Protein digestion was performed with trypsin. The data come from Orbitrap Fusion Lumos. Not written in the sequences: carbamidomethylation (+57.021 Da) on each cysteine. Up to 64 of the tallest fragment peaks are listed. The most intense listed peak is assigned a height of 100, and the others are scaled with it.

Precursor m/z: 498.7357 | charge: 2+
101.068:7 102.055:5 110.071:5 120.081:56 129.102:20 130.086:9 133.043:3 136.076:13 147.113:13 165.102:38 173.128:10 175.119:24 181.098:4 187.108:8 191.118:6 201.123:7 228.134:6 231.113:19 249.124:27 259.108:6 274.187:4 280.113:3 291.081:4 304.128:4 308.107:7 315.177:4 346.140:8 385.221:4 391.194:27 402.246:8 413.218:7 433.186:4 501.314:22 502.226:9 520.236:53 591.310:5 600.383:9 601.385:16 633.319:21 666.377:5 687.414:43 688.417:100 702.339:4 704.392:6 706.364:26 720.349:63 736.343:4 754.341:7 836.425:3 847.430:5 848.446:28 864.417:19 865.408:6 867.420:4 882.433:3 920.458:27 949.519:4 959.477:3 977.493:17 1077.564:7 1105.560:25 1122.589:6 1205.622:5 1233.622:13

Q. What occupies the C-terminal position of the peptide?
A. R (arginine).

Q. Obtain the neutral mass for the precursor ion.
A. 995.457 Da, from (m/z − 1.00728) × 2.

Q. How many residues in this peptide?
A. 8 residues.

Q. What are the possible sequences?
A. EFSLESER
Conf.: 99%
Competing matches: nothing close

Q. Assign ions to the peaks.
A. 102.055: a1, 120.081: imm F, 175.119: y1, 249.124: a2, 259.108: b2-18, 346.140: b3-18, 391.194: y3, 502.226: y4-18, 520.236: y4, 633.319: y5, 702.339: y6-18, 720.349: y6, 867.420: y7
Another precursor seems to contribute: FCSVVQVR [z=2] - 274.187: y2, 308.107: b2, 402.246: y3, 501.314: y4, 600.383: y5, 687.414: y6